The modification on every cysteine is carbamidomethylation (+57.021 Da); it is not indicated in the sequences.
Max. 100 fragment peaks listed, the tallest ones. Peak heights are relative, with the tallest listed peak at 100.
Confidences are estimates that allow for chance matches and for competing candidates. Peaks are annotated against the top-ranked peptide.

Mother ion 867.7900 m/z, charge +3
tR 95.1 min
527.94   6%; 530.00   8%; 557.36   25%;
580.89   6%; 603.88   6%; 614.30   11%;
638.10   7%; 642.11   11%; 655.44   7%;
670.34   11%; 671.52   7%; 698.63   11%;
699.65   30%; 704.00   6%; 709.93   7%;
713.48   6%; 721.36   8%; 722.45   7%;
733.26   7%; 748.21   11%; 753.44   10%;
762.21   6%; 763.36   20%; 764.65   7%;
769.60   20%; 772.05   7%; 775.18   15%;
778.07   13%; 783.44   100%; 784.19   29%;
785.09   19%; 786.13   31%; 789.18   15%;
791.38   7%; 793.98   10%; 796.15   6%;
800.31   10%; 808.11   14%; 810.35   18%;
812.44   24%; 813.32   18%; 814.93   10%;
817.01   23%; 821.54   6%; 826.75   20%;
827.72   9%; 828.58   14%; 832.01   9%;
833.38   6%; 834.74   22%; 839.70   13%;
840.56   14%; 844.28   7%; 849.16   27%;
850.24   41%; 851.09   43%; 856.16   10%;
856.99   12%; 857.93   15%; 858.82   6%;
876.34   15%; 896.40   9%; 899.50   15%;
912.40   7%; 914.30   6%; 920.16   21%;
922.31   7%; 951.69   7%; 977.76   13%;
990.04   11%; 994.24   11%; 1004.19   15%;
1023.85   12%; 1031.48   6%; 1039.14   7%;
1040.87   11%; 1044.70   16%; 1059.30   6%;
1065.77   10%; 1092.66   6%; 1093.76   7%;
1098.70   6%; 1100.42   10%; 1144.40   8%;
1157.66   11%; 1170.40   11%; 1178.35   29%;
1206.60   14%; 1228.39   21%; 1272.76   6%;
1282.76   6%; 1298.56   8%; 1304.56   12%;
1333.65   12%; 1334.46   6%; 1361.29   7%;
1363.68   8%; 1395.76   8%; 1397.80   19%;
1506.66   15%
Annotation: 763.36 y6 | 876.34 y7 +I | 1206.60 y10 +DSQ | 603.88 y10(2+) | 699.65 b7 | 812.44 b8 +L | 1282.76 b13 | 642.11 b13(2+) | 1395.76 b14 +I | 698.63 b14(2+) | 920.16 b18(2+) | 977.76 b19(2+) +D | 1228.39 b23(2+)
Leading candidate: WGGLGEVLGGNELIDSQIDIQFLK
Probability: 90%
Order not fixed by the main ion series: W1-V7, G9-L13, D15-Q17, I20-L23

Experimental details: For digestion, trypsin was used. Fragmentation | CID. Fragment m/z values are accurate only to about 0.5.